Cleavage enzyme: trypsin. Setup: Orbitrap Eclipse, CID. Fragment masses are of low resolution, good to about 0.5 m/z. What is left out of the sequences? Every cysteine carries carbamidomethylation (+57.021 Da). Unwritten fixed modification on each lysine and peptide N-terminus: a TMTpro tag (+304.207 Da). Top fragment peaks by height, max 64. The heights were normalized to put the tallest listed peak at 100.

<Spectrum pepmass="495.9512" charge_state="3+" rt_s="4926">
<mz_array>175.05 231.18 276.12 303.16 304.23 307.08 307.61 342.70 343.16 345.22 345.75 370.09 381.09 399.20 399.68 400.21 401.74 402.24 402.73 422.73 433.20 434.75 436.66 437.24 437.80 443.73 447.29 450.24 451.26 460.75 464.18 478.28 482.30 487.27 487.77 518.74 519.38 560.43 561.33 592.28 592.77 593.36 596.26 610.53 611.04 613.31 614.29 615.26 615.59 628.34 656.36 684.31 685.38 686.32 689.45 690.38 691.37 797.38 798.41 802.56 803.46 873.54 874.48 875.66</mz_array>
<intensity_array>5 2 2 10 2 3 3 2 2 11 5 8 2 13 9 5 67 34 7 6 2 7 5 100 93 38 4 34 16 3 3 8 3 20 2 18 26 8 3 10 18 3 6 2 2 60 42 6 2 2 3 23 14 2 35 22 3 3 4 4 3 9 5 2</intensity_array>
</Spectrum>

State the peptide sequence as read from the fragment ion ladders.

The uncharged mass of the precursor at m/z 495.9512 (3+) is 1484.832 Da.

y-ion ladder, read starting at the C-terminus, from H2O plus a proton (19.018):
y1 175.05: +156.03 = R
y2 303.16: +128.11 = Q
y3 450.24: +147.08 = F
y4 613.31: +163.07 = Y
y5 684.31: +71.00 = A
y6 797.38: +113.07 = L/I
The whole peptide (MH+) lies 688.46 above the last y ion, matching a gap, left open

We read the b series from the N-terminus, starting from a proton (1.007):
b2 447.29: +446.28 = tentatively A + A, after taking off the terminal +304.21
b3 560.43: +113.14 = L/I
b4 689.45: +129.02 = E
b5 802.56: +113.11 = L/I
b6 873.54: +70.98 = A

Reading, N- to C-terminus: [446.28]LELAYFQR (unresolved stretches are given as masses). Each L may be isoleucine.

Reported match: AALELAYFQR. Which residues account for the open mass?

Gap 446.28 -> (+304.21)-AA (446.281)
Its calculated mass is 1484.831 Da, and the precursor gives 1484.832.

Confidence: 0.99
Fragment annotation: 437.24 [b6++] | 401.74 [b5++] | 613.31 [y4+] | 689.45 [b4+] | 450.24 [y3+] | 684.31 [y5+] | 592.77 [b8++] | 518.74 [b7++] | 399.20 [y6++] | 345.22 [b4++] | 303.16 [y2+] | 873.54 [b6+] | 560.43 [b3+] | 596.26 [y4-NH3+] | 175.05 [y1+] | 874.48 [b6+ iso1] | 447.29 [b2+] | 802.56 [b5+] | 797.38 [y6+] | 561.33 [b3+ iso1] | 656.36 [b9++] | 433.20 [y3-NH3+]